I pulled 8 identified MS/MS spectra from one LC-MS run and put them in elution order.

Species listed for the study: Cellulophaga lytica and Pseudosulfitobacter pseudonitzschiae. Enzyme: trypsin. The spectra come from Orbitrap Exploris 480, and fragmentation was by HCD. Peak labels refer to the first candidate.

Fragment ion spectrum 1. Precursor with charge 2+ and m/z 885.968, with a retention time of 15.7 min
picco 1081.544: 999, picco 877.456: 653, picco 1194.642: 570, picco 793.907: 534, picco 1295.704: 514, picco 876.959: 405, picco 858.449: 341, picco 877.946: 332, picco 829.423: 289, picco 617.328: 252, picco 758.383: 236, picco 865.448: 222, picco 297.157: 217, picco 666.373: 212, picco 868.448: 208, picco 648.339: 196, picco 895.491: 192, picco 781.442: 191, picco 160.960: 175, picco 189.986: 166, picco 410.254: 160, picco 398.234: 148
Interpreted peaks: 781.442: y6 | 895.491: y7 | 1081.544: y9 | 1194.642: y10 | 1295.704: y11 | 648.339: y11^2+ | 758.383: y13^2+ | 793.907: y14^2+ | 829.423: y15^2+ | 858.449: b9-H2O | 876.959: p-H2O^2+ | 877.456: p-NH3^2+
Best hit: LAAGYTLGENKNHNLR
Confidence in the match: very strong, 99%

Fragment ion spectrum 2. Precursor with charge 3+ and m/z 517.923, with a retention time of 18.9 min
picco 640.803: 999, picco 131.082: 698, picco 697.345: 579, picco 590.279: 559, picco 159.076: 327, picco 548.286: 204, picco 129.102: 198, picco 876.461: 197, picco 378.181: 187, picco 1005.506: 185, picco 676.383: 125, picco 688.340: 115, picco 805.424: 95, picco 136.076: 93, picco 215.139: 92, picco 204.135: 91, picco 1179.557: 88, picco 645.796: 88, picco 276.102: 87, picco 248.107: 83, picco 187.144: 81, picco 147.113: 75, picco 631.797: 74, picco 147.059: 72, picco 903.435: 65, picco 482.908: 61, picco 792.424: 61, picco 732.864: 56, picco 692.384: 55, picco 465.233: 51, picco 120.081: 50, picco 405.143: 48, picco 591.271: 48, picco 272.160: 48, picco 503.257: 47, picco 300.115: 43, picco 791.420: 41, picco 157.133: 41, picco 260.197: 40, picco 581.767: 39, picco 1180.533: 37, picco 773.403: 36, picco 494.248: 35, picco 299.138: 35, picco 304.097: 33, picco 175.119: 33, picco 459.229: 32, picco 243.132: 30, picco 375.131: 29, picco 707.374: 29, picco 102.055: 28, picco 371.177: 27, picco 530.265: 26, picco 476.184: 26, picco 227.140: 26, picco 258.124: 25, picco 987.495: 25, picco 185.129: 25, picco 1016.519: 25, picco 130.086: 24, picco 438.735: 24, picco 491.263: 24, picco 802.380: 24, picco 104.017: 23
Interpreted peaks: 147.113: y1 | 204.135: y2 | 378.181: y3 | 491.263: y4 | 548.286: y5 | 676.383: y6 | 805.424: y7 | 876.461: y8 | 438.735: y8^2+ | 1005.506: y9 | 503.257: y9^2+ | 1179.557: y10 | 590.279: y10^2+ | 640.803: y11^2+ | 697.345: y12^2+ | 465.233: y12^3+ | 732.864: y13^2+ | 159.076: b2 | 272.160: b3 | 129.102: y1-H2O | 130.086: y1-NH3 | 987.495: y9-H2O | 494.248: y9-H2O^2+ | 581.767: y10-NH3^2+ | 631.797: y11-H2O^2+ | 688.340: y12-H2O^2+ | 131.082: a2 | 157.133: int(AL-CO) | 185.129: int(AL) | 187.144: int(LT-CO) | 215.139: int(LT) | 248.107: int(TC[+71.0371]-CO) | 276.102: int(TC[+71.0371]) | 304.097: int(C[+71.0371]E) | 375.131: int(C[+71.0371]EA) | 405.143: int(TC[+71.0371]E) | 476.184: int(TC[+71.0371]EA) | 102.055: imm. E
Best hit: SALTC[+71.0371]EAEKGIC[+71.0371]GK
Confidence in the match: strong, 90%

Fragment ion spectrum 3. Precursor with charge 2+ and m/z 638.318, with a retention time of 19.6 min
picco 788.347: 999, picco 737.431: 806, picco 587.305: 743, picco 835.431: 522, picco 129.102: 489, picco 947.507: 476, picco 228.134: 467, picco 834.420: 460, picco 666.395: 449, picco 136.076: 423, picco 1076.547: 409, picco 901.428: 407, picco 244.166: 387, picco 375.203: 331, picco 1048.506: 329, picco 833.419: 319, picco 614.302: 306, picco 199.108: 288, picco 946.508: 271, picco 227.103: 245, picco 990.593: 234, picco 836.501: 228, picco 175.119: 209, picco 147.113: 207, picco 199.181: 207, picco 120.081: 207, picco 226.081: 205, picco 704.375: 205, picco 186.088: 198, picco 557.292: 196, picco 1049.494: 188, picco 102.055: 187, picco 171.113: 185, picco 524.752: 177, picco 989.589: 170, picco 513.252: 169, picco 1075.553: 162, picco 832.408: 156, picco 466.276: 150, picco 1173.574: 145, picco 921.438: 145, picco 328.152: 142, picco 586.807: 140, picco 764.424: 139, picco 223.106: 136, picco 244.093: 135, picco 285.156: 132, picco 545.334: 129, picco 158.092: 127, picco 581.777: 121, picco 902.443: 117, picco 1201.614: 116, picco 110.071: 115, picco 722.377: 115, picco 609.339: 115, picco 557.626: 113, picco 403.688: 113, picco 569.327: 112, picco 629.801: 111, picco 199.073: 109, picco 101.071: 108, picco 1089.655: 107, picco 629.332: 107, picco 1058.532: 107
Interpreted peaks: 175.119: y1 | 513.252: y4 | 614.302: y5 | 788.347: y6 | 901.428: y7 | 1048.506: y8 | 524.752: y8^2+ | 581.777: y9^2+ | 228.134: b2 | 375.203: b3 | 158.092: y1-NH3 | 629.801: p-NH3^2+ | 110.071: imm. H | 120.081: imm. F
Best hit: LNFIC[+71.0371]THNSR
Confidence in the match: strong, 90%

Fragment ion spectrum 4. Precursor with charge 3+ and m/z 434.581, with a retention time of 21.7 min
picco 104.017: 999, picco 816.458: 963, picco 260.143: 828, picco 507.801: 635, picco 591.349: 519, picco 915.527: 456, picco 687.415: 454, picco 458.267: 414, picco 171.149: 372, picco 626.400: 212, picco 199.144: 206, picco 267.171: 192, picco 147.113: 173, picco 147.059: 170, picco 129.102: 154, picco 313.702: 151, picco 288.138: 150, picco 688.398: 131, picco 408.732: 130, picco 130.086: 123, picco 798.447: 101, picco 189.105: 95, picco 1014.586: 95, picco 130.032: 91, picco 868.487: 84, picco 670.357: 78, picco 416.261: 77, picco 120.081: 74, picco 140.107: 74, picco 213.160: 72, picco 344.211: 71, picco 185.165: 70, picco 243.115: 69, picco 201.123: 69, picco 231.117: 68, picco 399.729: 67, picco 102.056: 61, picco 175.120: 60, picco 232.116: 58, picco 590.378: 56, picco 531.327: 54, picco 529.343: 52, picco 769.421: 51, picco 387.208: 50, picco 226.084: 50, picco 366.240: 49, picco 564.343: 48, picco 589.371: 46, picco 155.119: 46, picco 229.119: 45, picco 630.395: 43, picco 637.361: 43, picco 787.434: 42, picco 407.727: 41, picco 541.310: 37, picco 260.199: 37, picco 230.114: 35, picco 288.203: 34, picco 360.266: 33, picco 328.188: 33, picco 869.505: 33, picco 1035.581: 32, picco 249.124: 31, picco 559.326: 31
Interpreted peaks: 147.113: y1 | 531.327: y4 | 630.395: y5 | 687.415: y6 | 344.211: y6^2+ | 816.458: y7 | 408.732: y7^2+ | 915.527: y8 | 458.267: y8^2+ | 507.801: y9^2+ | 564.343: y10^2+ | 288.138: b2 | 387.208: b3 | 129.102: y1-H2O | 130.086: y1-NH3 | 798.447: y7-H2O | 399.729: y7-H2O^2+ | 147.059: a1 | 260.143: a2 | 171.149: int(VV-CO) | 185.165: int(IV-CO) | 199.144: int(VV) | 201.123: int(VE-CO) | 213.160: int(IV) | 229.119: int(VE) | 328.188: int(VVE) | 102.056: imm. E
Best hit: C[+71.0371]IVVEGVRVEK
Confidence in the match: strong, 90%

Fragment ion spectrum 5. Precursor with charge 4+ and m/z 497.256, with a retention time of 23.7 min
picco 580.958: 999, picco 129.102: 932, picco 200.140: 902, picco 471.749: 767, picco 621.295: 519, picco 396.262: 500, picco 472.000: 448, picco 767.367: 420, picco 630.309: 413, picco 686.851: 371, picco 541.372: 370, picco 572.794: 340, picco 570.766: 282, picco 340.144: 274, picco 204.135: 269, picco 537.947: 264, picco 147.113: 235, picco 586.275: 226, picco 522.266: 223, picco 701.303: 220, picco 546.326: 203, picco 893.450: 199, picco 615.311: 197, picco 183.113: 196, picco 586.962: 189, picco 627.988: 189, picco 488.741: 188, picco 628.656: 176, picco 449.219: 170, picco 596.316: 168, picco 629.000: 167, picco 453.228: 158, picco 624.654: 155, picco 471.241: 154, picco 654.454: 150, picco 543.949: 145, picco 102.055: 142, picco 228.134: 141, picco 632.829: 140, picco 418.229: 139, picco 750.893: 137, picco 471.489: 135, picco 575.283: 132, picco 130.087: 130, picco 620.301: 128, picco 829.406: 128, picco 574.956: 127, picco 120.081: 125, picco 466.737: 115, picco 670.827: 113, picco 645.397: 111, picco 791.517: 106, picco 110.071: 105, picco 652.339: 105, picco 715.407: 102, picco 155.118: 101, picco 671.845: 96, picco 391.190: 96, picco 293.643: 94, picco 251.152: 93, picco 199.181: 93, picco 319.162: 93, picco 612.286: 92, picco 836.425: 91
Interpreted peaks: 147.113: y1 | 449.219: y4 | 586.275: y5 | 293.643: y5^2+ | 701.303: y6 | 829.406: y7 | 471.749: y8^2+ | 522.266: y9^2+ | 572.794: y10^2+ | 630.309: y11^2+ | 686.851: y12^2+ | 750.893: y13^2+ | 543.949: y14^3+ | 586.962: y15^3+ | 624.654: y16^3+ | 228.134: b2 | 129.102: y1-H2O | 130.087: y1-NH3 | 621.295: y11-H2O^2+ | 200.140: a2 | 102.055: imm. E | 110.071: imm. H
Best hit: NLEEKIDTTLKDHGC[+71.0371]AK
Confidence in the match: strong, 90%
Probably mixed in: AMHIPVVVK, charge 2, m/z 497.30; its peaks: 340.144: b3 | 453.228: b4 | 541.372: y5 | 654.454: y6 | 791.517: y7

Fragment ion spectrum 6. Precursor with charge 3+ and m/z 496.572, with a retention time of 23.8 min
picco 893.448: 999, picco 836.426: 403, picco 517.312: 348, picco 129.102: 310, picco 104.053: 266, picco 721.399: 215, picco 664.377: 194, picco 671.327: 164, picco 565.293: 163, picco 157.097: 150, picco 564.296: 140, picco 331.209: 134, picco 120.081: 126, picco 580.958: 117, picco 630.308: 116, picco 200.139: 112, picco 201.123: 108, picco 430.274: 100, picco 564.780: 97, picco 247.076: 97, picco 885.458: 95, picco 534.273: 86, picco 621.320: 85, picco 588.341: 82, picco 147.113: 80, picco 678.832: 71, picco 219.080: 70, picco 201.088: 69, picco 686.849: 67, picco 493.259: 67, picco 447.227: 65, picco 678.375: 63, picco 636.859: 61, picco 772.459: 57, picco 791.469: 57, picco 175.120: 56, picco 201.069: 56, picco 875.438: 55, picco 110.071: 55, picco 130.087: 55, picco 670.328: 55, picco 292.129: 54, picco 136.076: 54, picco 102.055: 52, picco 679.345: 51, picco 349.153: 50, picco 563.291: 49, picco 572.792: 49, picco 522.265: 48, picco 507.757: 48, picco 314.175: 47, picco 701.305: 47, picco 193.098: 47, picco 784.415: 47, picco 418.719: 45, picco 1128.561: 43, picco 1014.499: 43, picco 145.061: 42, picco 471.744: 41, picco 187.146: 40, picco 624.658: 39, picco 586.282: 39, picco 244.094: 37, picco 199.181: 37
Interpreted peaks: 147.113: y1 | 534.273: y4 | 671.327: y5 | 784.415: y6 | 885.458: y7 | 1014.499: y8 | 507.757: y8^2+ | 1128.561: y9 | 564.780: y9^2+ | 621.320: y10^2+ | 678.832: y11^2+ | 247.076: b2 | 129.102: y1-H2O | 130.087: y1-NH3 | 670.328: y11-NH3^2+ | 219.080: a2 | 102.055: imm. E | 104.053: imm. M | 110.071: imm. H
Best hit: MDLNETIHNC[+71.0371]VK
Confidence in the match: strong, 90%

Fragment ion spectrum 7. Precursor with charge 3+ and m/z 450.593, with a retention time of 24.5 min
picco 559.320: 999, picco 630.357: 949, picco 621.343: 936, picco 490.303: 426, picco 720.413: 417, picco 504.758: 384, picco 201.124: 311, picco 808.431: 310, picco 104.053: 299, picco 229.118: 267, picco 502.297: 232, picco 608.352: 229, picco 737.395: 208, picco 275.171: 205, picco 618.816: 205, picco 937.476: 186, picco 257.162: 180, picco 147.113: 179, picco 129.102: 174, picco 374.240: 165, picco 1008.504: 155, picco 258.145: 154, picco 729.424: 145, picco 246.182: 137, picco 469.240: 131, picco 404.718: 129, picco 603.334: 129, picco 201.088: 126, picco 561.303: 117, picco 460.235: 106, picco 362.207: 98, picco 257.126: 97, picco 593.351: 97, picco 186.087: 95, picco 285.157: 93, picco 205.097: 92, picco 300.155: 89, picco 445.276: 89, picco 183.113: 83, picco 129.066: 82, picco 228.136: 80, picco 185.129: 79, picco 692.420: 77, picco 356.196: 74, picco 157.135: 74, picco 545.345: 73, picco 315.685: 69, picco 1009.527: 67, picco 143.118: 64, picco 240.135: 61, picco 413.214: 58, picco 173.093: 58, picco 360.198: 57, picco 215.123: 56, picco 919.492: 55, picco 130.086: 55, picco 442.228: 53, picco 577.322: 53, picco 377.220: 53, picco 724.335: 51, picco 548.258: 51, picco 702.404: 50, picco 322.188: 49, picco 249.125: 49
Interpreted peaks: 147.113: y1 | 275.171: y2 | 374.240: y3 | 445.276: y4 | 502.297: y5 | 559.320: y6 | 630.357: y7 | 315.685: y7^2+ | 729.424: y8 | 377.220: b3 | 490.303: b4 | 621.343: b5 | 720.413: b6 | 129.102: y1-H2O | 130.086: y1-NH3 | 257.162: y2-H2O | 258.145: y2-NH3 | 603.334: b5-H2O | 702.404: b6-H2O | 593.351: a5 | 692.420: a6 | 129.066: int(AG) | 186.087: int(AGG) | 228.136: int(VQ) | 249.125: int(TF) | 257.126: int(AGGA) | 285.157: int(VAGG) | 356.196: int(GAVQ) | 362.207: int(TFL) | 104.053: imm. M
Best hit: KTFLMVAGGAVQK
Confidence in the match: very strong, 99%

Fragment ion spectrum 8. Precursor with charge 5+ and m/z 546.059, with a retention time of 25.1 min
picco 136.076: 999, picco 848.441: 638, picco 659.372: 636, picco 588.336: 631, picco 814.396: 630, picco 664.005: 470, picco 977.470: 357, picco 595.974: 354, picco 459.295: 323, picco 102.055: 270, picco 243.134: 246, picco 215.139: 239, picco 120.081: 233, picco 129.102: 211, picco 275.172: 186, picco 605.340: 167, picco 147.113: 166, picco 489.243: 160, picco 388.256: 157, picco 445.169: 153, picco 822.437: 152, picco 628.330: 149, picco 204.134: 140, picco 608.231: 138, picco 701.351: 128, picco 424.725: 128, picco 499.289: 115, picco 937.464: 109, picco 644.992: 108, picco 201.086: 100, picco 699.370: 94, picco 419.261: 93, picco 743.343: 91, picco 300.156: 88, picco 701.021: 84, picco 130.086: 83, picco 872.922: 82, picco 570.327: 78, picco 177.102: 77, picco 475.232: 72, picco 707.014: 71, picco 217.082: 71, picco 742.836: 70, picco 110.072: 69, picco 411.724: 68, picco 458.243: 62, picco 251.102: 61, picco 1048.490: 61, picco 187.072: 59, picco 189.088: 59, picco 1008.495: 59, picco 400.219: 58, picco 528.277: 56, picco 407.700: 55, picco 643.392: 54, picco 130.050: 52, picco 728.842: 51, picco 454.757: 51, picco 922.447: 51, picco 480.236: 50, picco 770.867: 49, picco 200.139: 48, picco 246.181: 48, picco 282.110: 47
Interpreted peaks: 147.113: y1 | 246.181: y2 | 643.392: y5 | 215.139: y5^3+ | 454.757: y7^2+ | 595.974: y15^3+ | 644.992: y16^3+ | 664.005: y17^3+ | 707.014: y18^3+ | 217.082: b2 | 445.169: b4 | 608.231: b5 | 129.102: y1-H2O | 130.086: y1-NH3 | 189.088: a2 | 102.055: imm. E | 110.072: imm. H | 120.081: imm. F | 136.076: imm. Y
Best hit: SENNYEGFGTDRDVYAHQHIFVK
Confidence in the match: strong, 90%
Probably mixed in: AKAEVEADYAEALAGK, charge 3, m/z 545.95; its peaks: 200.139: b2 | 204.134: y2 | 275.172: y3 | 388.256: y4 | 400.219: b4 | 459.295: y5 | 499.289: b5 | 588.336: y6 | 628.330: b6 | 659.372: y7 | 699.370: b7 | 814.396: b8 | 822.437: y8 | 937.464: y9 | 1008.495: y10 | 1048.490: b10